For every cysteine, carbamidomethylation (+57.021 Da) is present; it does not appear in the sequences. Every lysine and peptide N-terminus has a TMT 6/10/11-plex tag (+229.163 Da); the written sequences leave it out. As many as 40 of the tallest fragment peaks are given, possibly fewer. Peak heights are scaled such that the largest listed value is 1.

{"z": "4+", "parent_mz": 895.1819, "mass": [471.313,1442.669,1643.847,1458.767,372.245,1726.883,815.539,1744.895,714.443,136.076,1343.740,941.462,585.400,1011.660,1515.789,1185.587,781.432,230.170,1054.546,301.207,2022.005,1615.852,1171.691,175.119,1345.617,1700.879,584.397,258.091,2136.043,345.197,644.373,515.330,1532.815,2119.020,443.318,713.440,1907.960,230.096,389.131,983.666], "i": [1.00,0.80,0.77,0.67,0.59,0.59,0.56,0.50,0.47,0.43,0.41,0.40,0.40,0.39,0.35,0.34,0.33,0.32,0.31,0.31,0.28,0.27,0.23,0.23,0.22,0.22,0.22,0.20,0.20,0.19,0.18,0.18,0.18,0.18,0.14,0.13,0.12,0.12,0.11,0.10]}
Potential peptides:
1) DLKPVCGDDGQTYNNPCMLCHENLIR (0.99)
PTMs: only the fixed ones
Formula: C144[13C]8H243N41[15N]2O48S4
Calculated mass: 3576.6988 Da
Error: -0.1 ppm
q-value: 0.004
Species: Homo sapiens
Residues the ladder does not order: L2-K3, P4-V5, G7-D8, N23-I25
Interpreted peaks:
immonium Y	136.08
y1	175.12
int PC-CO	230.10
whole tag	230.17
int PC	258.09
b1	345.20
int PCM	389.13
y4	515.33
y5	644.37
y6	781.43
b3	815.54
y7	941.46
a5	983.67
b5	1011.66
y8	1054.55
b6	1171.69
y9	1185.59
b8	1343.74
y10	1345.62
y11	1442.67
b9	1458.77
b10	1515.79
a11	1615.85
b11	1643.85
b12-H2O	1726.88
b12	1744.90
b13	1907.96
b14	2022.01
b15-NH3	2119.02
b15	2136.04

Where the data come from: The origin of the sample is Homo sapiens. Sample conditions: material: esophageal biopsy; multiplexed: Barrett's esophagus, paired adjacent normal and non-Barrett's control biopsies. Proteins were cut into peptides with trypsin. Measurements were performed with Q Exactive HF-X as the instrument. Multiply charged fragments may be listed at their singly charged m/z, since the data were charge-deconvoluted.